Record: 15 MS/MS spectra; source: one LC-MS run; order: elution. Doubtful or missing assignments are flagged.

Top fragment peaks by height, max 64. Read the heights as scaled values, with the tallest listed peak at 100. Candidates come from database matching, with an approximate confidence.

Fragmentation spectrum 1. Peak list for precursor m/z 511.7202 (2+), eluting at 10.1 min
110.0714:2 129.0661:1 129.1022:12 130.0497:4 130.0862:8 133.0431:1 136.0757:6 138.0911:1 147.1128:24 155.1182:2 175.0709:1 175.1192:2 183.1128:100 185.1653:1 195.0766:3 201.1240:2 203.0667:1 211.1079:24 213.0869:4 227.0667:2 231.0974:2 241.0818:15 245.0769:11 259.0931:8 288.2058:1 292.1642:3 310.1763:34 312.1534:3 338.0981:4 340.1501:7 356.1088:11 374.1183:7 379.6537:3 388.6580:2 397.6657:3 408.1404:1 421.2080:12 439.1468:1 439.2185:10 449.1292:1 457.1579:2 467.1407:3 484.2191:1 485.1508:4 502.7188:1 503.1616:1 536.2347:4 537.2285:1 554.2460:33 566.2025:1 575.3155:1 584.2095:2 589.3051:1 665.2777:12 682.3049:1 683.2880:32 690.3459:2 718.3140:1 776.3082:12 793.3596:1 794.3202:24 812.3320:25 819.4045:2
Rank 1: EVE[Dehydrated]EDEYK
Chance of being right: 55%
Other possibilities: E[Dehydrated]VEEDEYK (prob. 15%); EVEE[Dehydrated]DEYK (prob. 15%)
Ions assigned, taking the likeliest candidate: [(129.1022, "y1-H2O"), (130.0862, "y1-NH3"), (136.0757, "imm(Y)"), (147.1128, "y1"), (201.1240, "a2"), (211.1079, "b2-H2O"), (213.0869, "int E[Dehydrated]E-CO"), (227.0667, "int ED-H2O"), (241.0818, "int E[Dehydrated]E"), (245.0769, "int ED"), (292.1642, "y2-H2O"), (310.1763, "y2"), (312.1534, "a3"), (338.0981, "int E[Dehydrated]ED-H2O"), (340.1501, "b3"), (356.1088, "int E[Dehydrated]ED"), (374.1183, "int EDE"), (388.6580, "y6-H2O++"), (397.6657, "y6++"), (408.1404, "int DEY"), (421.2080, "y3-H2O"), (439.2185, "y3"), (485.1508, "int E[Dehydrated]EDE"), (502.7188, "prec-H2O++"), (536.2347, "y4-H2O"), (554.2460, "y4"), (665.2777, "y5-H2O"), (683.2880, "y5"), (776.3082, "y6-H2O"), (794.3202, "y6")]

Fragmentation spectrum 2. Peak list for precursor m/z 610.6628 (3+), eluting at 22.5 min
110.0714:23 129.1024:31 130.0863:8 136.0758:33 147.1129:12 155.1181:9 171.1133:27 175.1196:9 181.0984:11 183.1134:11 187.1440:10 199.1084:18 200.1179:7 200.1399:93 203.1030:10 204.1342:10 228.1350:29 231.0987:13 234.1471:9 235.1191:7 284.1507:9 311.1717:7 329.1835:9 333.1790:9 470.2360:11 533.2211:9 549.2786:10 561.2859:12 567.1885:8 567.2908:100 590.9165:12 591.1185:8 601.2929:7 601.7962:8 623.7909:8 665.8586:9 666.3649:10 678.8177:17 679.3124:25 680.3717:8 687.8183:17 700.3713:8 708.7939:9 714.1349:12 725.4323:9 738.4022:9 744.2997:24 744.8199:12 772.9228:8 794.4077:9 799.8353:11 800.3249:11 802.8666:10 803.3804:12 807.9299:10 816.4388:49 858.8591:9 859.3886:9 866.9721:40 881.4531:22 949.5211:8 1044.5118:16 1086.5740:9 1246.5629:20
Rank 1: PTSTIIMHSHHLQISK
Chance of being right: 99%
Ions assigned: [(110.0714, "imm(H)"), (129.1024, "y1-H2O"), (130.0863, "y1-NH3"), (147.1129, "y1"), (171.1133, "a2"), (181.0984, "b2-H2O"), (199.1084, "b2"), (234.1471, "y2"), (311.1717, "int QIS-H2O"), (329.1835, "int QIS"), (665.8586, "y11++"), (666.3649, "y11++ 13C"), (725.4323, "y6"), (772.9228, "y13++"), (807.9299, "y14-NH3++"), (816.4388, "y14++"), (866.9721, "y15++"), (881.4531, "b8"), (949.5211, "y8"), (1086.5740, "y9")]

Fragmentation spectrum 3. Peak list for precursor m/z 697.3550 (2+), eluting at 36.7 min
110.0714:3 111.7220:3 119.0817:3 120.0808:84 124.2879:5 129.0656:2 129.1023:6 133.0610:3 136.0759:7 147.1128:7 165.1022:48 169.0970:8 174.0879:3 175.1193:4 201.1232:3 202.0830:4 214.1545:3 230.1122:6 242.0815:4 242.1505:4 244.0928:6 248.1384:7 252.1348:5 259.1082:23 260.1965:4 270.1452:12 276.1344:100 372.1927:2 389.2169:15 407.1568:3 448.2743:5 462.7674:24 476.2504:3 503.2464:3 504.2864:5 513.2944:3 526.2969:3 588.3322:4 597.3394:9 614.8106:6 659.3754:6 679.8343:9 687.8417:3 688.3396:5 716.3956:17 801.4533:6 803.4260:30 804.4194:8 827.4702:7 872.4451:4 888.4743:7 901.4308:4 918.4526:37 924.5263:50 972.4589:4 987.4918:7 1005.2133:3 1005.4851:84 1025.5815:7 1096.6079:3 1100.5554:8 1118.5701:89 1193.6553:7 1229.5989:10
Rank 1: FQLSN[Deamidated]SGPNSTLK
Chance of being right: 99%
Ions assigned: [(120.0808, "imm(F)"), (129.1023, "y1-H2O"), (147.1128, "y1"), (174.0879, "int NS-CO"), (201.1232, "int LS"), (202.0830, "int NS"), (214.1545, "int QL-CO"), (242.1505, "int QL"), (248.1384, "a2"), (259.1082, "b2-NH3"), (260.1965, "y2"), (276.1344, "b2"), (372.1927, "b3-NH3"), (389.2169, "b3"), (448.2743, "y4"), (476.2504, "b4"), (503.2464, "y10++"), (614.8106, "y12-H2O++"), (659.3754, "y6"), (688.3396, "prec-H2O++"), (716.3956, "y7"), (803.4260, "y8"), (901.4308, "y9-NH3"), (918.4526, "y9"), (1005.4851, "y10"), (1100.5554, "y11-H2O"), (1118.5701, "y11")]

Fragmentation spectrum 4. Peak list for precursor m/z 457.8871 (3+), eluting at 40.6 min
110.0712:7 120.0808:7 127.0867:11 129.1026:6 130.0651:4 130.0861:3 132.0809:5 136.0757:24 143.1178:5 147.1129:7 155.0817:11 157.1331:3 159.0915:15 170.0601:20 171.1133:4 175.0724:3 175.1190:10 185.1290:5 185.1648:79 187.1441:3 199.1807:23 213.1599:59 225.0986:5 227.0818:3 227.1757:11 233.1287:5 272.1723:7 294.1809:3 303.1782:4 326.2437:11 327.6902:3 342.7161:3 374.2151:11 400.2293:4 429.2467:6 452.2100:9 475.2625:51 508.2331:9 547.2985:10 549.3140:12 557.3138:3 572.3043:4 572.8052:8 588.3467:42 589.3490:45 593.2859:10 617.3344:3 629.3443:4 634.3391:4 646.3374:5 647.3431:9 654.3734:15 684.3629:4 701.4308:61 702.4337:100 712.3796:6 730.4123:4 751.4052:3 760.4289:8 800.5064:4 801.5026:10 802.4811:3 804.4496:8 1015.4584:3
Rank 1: WGLSDEHFQPR
Chance of being right: 90%
Ions assigned: [(110.0712, "imm(H)"), (120.0808, "imm(F)"), (159.0915, "imm(W)"), (175.1190, "y1"), (272.1723, "y2"), (400.2293, "y3"), (452.2100, "prec-NH3+++"), (508.2331, "y8++"), (547.2985, "y4"), (593.2859, "y10++"), (684.3629, "y5"), (1015.4584, "y8")]

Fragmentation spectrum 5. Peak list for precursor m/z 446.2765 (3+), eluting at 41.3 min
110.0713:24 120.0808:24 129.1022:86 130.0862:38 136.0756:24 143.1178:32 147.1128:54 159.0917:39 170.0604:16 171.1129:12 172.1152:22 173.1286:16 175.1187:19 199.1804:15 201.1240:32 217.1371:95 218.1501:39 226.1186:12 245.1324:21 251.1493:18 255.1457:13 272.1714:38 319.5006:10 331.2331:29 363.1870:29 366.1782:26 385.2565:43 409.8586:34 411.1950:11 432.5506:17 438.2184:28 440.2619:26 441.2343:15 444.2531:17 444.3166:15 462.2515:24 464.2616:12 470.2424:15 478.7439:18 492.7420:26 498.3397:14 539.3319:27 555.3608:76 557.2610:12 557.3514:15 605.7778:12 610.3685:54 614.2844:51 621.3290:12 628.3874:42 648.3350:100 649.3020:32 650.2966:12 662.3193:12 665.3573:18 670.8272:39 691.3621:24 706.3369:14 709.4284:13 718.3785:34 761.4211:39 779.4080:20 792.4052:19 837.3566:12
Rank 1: KVLCLAVAVGHVK
Chance of being right: 99%
Ions assigned: [(110.0713, "imm(H)"), (129.1022, "y1-H2O"), (130.0862, "y1-NH3"), (147.1128, "y1"), (440.2619, "y4"), (539.3319, "y5"), (557.3514, "b5"), (610.3685, "y6"), (628.3874, "b6")]

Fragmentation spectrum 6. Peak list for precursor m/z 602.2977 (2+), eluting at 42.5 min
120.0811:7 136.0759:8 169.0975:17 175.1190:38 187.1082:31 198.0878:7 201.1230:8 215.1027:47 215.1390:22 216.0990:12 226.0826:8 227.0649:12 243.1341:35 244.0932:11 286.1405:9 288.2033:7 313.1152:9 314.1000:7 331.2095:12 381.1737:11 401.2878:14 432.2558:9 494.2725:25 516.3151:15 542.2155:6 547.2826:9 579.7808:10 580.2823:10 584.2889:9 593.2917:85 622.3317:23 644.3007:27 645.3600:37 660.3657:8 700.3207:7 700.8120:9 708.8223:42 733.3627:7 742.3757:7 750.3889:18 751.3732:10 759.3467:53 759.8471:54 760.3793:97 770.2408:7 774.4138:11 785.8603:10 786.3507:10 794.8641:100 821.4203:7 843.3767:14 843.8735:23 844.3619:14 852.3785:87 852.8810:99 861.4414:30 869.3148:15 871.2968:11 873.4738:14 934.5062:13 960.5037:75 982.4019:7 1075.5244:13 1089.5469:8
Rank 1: QN[Deamidated]SLDEDLIR
Chance of being right: 99%
Ions assigned: [(175.1190, "y1"), (216.0990, "a2"), (226.0826, "b2-H2O"), (227.0649, "b2-NH3"), (244.0932, "b2"), (288.2033, "y2"), (313.1152, "b3-H2O"), (314.1000, "b3-NH3"), (401.2878, "y3"), (516.3151, "y4"), (542.2155, "b5-NH3"), (593.2917, "prec-H2O++"), (645.3600, "y5"), (742.3757, "y6-H2O"), (760.3793, "y6"), (873.4738, "y7"), (960.5037, "y8"), (1075.5244, "y9")]

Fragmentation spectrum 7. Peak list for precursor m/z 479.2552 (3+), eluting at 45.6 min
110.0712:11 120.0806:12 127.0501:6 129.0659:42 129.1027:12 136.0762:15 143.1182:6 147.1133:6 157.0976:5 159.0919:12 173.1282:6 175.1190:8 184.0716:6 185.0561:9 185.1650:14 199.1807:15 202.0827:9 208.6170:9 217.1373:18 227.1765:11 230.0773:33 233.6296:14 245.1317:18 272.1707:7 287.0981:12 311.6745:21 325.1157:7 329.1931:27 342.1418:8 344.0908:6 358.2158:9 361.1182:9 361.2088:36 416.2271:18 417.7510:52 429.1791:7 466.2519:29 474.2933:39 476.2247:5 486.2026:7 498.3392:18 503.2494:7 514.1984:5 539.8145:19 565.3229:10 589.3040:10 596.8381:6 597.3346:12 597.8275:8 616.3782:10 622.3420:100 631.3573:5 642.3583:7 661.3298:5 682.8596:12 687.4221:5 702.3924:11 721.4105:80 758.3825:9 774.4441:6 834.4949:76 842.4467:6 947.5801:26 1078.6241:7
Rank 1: AGN[Deamidated]NMLLVGVHGPR
Chance of being right: 70%
Other possibilities: AGNN[Deamidated]MLLVGVHGPR (prob. 25%)
Ions assigned, taking the likeliest candidate: [(110.0712, "imm(H)"), (129.0659, "b2"), (129.1027, "int VG-CO"), (157.0976, "int VG"), (175.1190, "y1"), (199.1807, "int LL-CO"), (202.0827, "int N[Deamidated]N-CO"), (217.1373, "int ML-CO"), (227.1765, "int LL"), (230.0773, "int N[Deamidated]N"), (233.6296, "y4++"), (245.1317, "int ML"), (272.1707, "y2"), (287.0981, "int GN[Deamidated]N"), (311.6745, "y6++"), (329.1931, "y3"), (358.2158, "int MLL"), (361.1182, "int N[Deamidated]NM"), (361.2088, "y7++"), (417.7510, "y8++"), (466.2519, "y4"), (474.2933, "y9++"), (539.8145, "y10++"), (565.3229, "y5"), (596.8381, "y11++"), (622.3420, "y6"), (682.8596, "y13++"), (721.4105, "y7"), (834.4949, "y8"), (947.5801, "y9"), (1078.6241, "y10")]

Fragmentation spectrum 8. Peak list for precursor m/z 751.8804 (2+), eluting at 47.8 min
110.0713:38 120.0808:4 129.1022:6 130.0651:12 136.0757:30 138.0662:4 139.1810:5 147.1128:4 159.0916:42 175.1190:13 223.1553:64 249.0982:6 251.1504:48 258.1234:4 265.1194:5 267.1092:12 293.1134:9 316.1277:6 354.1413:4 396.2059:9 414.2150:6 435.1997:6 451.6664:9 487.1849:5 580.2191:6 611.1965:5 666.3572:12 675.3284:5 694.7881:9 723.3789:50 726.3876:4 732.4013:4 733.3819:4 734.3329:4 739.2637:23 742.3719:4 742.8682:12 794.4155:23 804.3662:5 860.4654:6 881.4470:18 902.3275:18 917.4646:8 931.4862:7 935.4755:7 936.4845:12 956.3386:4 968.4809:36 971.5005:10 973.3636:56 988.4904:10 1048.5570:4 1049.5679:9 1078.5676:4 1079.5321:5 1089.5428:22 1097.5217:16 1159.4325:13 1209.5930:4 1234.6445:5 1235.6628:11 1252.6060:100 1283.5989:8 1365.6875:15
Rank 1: HIYTALEEEIER
Chance of being right: 99%
Ions assigned: [(110.0713, "imm(H)"), (136.0757, "imm(Y)"), (175.1190, "y1"), (223.1553, "a2"), (251.1504, "b2"), (265.1194, "int YT"), (396.2059, "b3-H2O"), (414.2150, "b3"), (675.3284, "y5"), (742.8682, "prec-H2O++"), (804.3662, "y6"), (917.4646, "y7"), (988.4904, "y8"), (1089.5428, "y9"), (1252.6060, "y10"), (1365.6875, "y11")]

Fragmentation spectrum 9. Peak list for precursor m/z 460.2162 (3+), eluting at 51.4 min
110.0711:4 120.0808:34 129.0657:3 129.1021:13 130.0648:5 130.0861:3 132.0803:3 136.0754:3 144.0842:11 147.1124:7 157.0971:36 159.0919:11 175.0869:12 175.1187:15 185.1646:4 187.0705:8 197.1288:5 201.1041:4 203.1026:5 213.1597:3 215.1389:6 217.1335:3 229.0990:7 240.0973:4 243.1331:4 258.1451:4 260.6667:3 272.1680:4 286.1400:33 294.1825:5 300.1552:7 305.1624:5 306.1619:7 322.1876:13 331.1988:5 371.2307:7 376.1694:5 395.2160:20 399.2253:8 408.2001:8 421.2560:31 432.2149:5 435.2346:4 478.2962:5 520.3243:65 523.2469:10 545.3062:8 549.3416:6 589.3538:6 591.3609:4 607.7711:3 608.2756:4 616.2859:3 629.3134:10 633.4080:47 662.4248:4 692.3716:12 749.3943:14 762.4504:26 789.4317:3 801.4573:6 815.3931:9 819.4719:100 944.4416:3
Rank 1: FWTEWGHYPR
Chance of being right: 98%
Ions assigned: [(110.0711, "imm(H)"), (120.0808, "imm(F)"), (136.0754, "imm(Y)"), (159.0919, "imm(W)"), (175.1187, "y1"), (272.1680, "y2"), (306.1619, "a2"), (408.2001, "y6++"), (435.2346, "y3"), (523.2469, "y8++"), (607.7711, "y9-NH3++"), (608.2756, "y9-NH3++ 13C"), (616.2859, "y9++"), (629.3134, "y5"), (815.3931, "y6"), (944.4416, "y7")]

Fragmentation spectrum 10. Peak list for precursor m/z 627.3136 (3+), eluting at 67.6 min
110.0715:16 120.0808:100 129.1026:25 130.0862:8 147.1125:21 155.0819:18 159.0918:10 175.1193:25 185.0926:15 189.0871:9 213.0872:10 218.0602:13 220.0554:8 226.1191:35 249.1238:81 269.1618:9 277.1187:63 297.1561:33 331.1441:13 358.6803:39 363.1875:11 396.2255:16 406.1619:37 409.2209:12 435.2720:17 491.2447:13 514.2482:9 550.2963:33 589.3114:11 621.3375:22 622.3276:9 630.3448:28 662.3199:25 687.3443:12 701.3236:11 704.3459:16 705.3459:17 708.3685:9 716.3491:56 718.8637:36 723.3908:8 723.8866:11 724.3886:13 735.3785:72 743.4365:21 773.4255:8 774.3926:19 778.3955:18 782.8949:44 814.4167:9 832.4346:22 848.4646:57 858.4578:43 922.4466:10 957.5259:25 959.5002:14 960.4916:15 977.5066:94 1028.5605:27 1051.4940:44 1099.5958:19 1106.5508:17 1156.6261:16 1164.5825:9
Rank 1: DTVQLETLELPQGC[Carbamidomethyl]VR plus a sodium ion in place of a proton (+21.982 Da), site not determined
Chance of being right: 90%
Ions assigned: [(175.1193, "y1"), (189.0871, "a2"), (358.6803, "y6++"), (396.2255, "int LPQG"), (491.2447, "y4"), (662.3199, "y11++"), (716.3491, "y6"), (718.8637, "y12++"), (774.3926, "y13-NH3++"), (782.8949, "y13++"), (832.4346, "y14++"), (922.4466, "b8"), (1051.4940, "b9"), (1164.5825, "b10")]

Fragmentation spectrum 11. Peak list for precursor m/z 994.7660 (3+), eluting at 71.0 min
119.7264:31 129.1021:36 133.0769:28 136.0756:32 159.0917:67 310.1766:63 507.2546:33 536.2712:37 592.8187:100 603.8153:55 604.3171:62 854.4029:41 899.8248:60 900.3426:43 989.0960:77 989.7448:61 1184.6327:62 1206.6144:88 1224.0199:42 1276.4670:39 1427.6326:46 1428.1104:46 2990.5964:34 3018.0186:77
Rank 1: KPEDWDEEMDGEWEPPVIQNPEYK with a sodium ion in place of a proton (+21.982 Da); the site is not settled
Chance of being right: 40%
Ions assigned: [(129.1021, "y1-H2O"), (136.0756, "imm(Y)"), (159.0917, "imm(W)"), (310.1766, "y2"), (536.2712, "y4"), (592.8187, "y10++"), (854.4029, "y14++"), (899.8248, "b14++"), (989.0960, "prec-NH3+++"), (1184.6327, "y10"), (1224.0199, "b20++")]

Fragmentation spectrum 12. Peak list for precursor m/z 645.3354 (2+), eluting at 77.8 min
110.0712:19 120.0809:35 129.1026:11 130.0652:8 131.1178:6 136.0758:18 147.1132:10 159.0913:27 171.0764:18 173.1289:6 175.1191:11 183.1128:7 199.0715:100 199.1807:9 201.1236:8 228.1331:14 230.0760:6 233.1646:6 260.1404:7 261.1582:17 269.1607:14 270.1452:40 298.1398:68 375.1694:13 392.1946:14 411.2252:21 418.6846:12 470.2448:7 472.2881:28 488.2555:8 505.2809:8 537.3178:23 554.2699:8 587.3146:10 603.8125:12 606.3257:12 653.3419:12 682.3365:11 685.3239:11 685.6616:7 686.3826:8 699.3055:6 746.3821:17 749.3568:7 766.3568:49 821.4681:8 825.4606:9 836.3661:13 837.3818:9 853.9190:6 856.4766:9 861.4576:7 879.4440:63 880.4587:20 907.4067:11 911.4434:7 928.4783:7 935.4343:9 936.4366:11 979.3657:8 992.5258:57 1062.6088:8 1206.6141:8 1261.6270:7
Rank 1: [Delta:H(2)C(2)]-DGVILC[Carbamidomethyl]TLMNK
Chance of being right: 85%
Ions assigned: [(129.1026, "y1-H2O"), (147.1132, "y1"), (171.0764, "a2"), (199.0715, "b2"), (261.1582, "y2"), (270.1452, "a3"), (298.1398, "b3"), (375.1694, "y3-NH3"), (392.1946, "y3"), (411.2252, "b4"), (488.2555, "y4-NH3"), (505.2809, "y4"), (606.3257, "y5"), (766.3568, "y6"), (879.4440, "y7"), (880.4587, "b8-H2O"), (992.5258, "y8")]

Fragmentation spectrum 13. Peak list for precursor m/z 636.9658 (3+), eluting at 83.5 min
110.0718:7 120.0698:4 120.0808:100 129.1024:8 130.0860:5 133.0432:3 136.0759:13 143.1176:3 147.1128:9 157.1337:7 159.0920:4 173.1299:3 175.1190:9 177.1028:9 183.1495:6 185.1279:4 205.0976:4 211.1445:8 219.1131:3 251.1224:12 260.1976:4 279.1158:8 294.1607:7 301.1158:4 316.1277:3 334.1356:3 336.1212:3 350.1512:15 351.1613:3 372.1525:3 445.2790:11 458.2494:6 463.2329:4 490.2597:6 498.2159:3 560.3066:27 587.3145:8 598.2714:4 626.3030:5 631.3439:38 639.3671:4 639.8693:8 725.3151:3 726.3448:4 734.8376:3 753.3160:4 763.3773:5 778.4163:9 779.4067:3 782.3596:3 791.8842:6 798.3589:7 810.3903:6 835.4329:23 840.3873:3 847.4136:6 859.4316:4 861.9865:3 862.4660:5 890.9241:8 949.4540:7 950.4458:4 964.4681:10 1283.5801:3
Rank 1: MFAIYDGFEGFAN[Deamidated]GQIK
Chance of being right: 99%
Ions assigned: [(120.0808, "imm(F)"), (129.1024, "y1-H2O"), (130.0860, "y1-NH3"), (136.0759, "imm(Y)"), (147.1128, "y1"), (157.1337, "int AI-CO"), (177.1028, "int GF-CO"), (185.1279, "int AI"), (205.0976, "int GF"), (219.1131, "int FA"), (251.1224, "a2"), (260.1976, "y2"), (279.1158, "b2"), (301.1158, "int N[Deamidated]GQ"), (336.1212, "int YDG"), (350.1512, "b3"), (372.1525, "int AN[Deamidated]GQ"), (445.2790, "y4"), (463.2329, "b4"), (560.3066, "y5"), (626.3030, "b5"), (631.3439, "y6"), (778.4163, "y7"), (798.3589, "b7"), (835.4329, "y8"), (964.4681, "y9"), (1283.5801, "y12")]

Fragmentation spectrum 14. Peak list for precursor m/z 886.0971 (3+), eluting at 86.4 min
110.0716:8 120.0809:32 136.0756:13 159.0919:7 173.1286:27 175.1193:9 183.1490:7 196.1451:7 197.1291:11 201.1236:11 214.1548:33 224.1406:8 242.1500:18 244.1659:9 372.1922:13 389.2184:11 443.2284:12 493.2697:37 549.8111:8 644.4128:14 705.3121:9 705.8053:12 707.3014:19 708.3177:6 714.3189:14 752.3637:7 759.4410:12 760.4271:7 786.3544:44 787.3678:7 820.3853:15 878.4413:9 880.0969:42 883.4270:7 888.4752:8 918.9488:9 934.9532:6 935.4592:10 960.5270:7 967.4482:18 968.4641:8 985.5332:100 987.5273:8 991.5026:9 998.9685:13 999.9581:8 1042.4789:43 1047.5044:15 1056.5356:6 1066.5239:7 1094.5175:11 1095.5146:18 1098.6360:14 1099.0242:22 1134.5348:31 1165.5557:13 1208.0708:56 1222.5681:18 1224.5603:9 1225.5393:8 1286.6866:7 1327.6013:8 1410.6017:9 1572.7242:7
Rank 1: QLFALSC[Carbamidomethyl]AAEEQGMLPEDLSGVIR and a sodium ion in place of a proton (+21.982 Da), position not fixed by the fragments
Chance of being right: 90%
Ions assigned: [(120.0809, "imm(F)"), (173.1286, "int LS-CO"), (175.1193, "y1"), (201.1236, "int LS"), (214.1548, "a2"), (224.1406, "b2-H2O"), (242.1500, "b2"), (372.1922, "b3-NH3"), (389.2184, "b3"), (443.2284, "b4-NH3"), (493.2697, "y9++"), (549.8111, "y10++"), (644.4128, "y6"), (759.4410, "y7"), (880.0969, "prec-H2O+++"), (883.4270, "y16++"), (888.4752, "y8"), (918.9488, "y17++"), (985.5332, "y9"), (998.9685, "y18++"), (1042.4789, "y19++"), (1098.6360, "y10"), (1099.0242, "y20++"), (1134.5348, "y21++"), (1208.0708, "y22++"), (1225.5393, "b11-NH3"), (1286.6866, "y12"), (1410.6017, "b13-NH3")]

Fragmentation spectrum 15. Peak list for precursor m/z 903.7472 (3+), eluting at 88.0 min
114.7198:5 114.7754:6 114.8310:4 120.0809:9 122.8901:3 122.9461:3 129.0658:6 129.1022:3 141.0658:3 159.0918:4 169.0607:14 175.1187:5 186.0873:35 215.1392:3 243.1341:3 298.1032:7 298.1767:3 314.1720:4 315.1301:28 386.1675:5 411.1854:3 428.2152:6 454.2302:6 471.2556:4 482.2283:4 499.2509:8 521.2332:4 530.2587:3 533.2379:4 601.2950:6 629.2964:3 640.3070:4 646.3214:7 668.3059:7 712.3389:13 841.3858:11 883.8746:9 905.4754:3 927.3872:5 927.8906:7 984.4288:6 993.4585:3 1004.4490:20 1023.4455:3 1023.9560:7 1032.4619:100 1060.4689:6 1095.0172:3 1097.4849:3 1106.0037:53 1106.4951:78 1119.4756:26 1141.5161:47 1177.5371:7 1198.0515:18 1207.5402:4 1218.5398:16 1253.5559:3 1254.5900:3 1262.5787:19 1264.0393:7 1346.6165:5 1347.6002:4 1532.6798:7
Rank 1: GQELAFPLSPDWQVDYESYTWR with a sodium ion in place of a proton (+21.982 Da); the site is not settled
Chance of being right: 90%
Ions assigned: [(120.0809, "imm(F)"), (159.0918, "imm(W)"), (169.0607, "b2-NH3"), (175.1187, "y1"), (186.0873, "b2"), (215.1392, "int EL-CO"), (243.1341, "int EL"), (298.1032, "b3-NH3"), (298.1767, "int PLS"), (314.1720, "int ELA"), (315.1301, "b3"), (411.1854, "b4-NH3"), (428.2152, "b4"), (471.2556, "a5"), (482.2283, "b5-NH3"), (499.2509, "b5"), (629.2964, "b6-NH3"), (646.3214, "b6"), (712.3389, "y5"), (841.3858, "y6"), (883.8746, "y13++"), (927.3872, "y14++"), (927.8906, "y14++ 13C"), (1004.4490, "y7"), (1023.4455, "y16-H2O++"), (1023.9560, "y16-NH3++"), (1032.4619, "y16++"), (1097.4849, "y17-NH3++"), (1106.0037, "y17++"), (1119.4756, "y8"), (1141.5161, "y18++"), (1177.5371, "b11"), (1198.0515, "y19++"), (1218.5398, "y9"), (1253.5559, "y20-H2O++"), (1262.5787, "y20++"), (1346.6165, "y10"), (1532.6798, "y11")]

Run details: The biological source of the sample is Mus musculus. Experimental condition: material: primary myoblasts; genotype: floxed control (Tnf flox); time: 2 days differentiation; extract: cytoplasmic protein fraction. Digestion of the proteins employed trypsin. Spectra were acquired by HCD fragmentation; the instrument was Orbitrap Exploris 480.